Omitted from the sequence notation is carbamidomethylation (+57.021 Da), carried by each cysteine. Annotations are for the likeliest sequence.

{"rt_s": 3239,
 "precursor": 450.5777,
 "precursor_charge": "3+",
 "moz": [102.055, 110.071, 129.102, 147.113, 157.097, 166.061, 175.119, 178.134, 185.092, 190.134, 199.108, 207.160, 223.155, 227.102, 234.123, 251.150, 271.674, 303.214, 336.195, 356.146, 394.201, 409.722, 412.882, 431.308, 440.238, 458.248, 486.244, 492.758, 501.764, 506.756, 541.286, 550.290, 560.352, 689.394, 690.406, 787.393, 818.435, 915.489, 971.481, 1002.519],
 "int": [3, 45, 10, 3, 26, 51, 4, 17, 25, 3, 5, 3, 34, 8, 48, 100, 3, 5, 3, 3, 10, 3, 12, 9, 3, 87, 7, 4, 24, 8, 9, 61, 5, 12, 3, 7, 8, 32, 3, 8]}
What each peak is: 147.113 -> y1, 303.214 -> y2, 431.308 -> y3, 560.352 -> y4, 689.394 -> y5, 818.435 -> y6, 409.722 -> y6++, 915.489 -> y7, 458.248 -> y7++, 1002.519 -> y8, 501.764 -> y8++, 550.290 -> y9++, 412.882 -> y10+++, 251.150 -> b2, 129.102 -> y1-H2O, 271.674 -> y4-H2O++, 336.195 -> y5-H2O++, 492.758 -> y8-H2O++, 541.286 -> y9-H2O++, 223.155 -> a2, 157.097 -> internal-PS-CO, 185.092 -> internal-PS, 199.108 -> internal-PE-CO, 227.102 -> internal-PE, 356.146 -> internal-PEE, 102.055 -> immonium E, 110.071 -> immonium H
Top candidate: LHPSPEEEKRK (confident)
Formula: C58H96N18O19; Calculated mass: 1348.7099 Da; Bonds covered: 10 of 10; Protein: Small ribosomal subunit protein eS27 (RPS27, P42677); Position in protein: 8-18; Protein's organism: Homo sapiens; Neutral mass: 1348.711 Da; Stretches of unproven order: none

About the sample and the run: Sampled organism(s): Homo sapiens. Experimental condition: strain: primary erythroid progenitor (CFU-E) cells; material: whole cell lysate; clinical group: healthy donor; treatment: unstimulated, growth factor deprived; method: label-free LC-MS/MS, Q Exactive. Fragmented by HCD.